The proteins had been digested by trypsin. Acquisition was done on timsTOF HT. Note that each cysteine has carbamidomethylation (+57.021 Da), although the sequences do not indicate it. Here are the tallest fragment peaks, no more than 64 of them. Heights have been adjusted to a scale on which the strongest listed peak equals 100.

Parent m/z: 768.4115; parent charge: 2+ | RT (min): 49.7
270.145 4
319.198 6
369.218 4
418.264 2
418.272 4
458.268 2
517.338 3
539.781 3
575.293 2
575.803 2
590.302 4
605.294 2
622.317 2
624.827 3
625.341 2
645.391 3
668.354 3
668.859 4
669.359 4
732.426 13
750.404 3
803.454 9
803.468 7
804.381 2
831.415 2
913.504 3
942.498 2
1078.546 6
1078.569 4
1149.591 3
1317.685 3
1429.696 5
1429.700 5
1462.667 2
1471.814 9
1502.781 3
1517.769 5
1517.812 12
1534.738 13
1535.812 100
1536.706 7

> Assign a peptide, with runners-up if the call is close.
LSSVAM(ox)QASQVVATK (confidence 0.99)

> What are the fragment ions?
m/z 270.145: b3-H2O
m/z 319.198: y3
m/z 369.218: b4-H2O
m/z 418.264: y4
m/z 458.268: b5
m/z 517.338: y5
m/z 539.781: y10 2+
m/z 575.293: y11 2+
m/z 605.294: b6
m/z 624.827: y12 2+
m/z 645.391: y6
m/z 668.354: y13 2+
m/z 668.859: y13 2+ M+1
m/z 669.359: b7-CH4SO
m/z 732.426: y7
m/z 803.468: y8
m/z 804.381: b8
m/z 913.504: y9-H2O
m/z 1078.546: y10
m/z 1149.591: y11
m/z 1317.685: y13-H2O
m/z 1535.812: precursor

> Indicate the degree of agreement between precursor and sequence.
Against the calculated m/z of 768.4085, the error is +3.9 ppm.

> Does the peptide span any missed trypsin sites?
There are none.

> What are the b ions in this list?
b5, b6 and b8.

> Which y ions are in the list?
y3, y4, y5, y6, y7, y8, y10, y11, y12 and y13.